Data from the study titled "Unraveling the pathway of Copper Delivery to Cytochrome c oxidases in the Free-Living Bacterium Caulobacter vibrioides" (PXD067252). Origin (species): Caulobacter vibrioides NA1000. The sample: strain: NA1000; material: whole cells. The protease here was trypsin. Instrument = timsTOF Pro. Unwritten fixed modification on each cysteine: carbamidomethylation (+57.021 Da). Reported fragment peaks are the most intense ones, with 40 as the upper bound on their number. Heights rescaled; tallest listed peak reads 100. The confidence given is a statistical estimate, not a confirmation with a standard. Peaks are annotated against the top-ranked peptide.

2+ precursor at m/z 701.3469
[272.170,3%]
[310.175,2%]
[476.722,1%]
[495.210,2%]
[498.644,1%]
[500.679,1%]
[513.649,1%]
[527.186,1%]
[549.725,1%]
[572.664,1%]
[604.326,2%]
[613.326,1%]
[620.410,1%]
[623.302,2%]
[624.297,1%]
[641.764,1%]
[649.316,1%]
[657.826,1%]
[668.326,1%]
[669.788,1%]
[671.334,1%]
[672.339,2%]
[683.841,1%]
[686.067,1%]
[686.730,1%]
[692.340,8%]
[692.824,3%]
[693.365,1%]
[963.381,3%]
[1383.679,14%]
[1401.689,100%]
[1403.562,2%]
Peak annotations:
272.170: y(2) +PR
692.340: precursor-H2O^2+
692.824: precursor-NH3^2+
1401.689: precursor
Best hit: EFGERPEREPR, probability 0.60 / something unlisted, probability 0.40
Observed mass: 1400.679 Da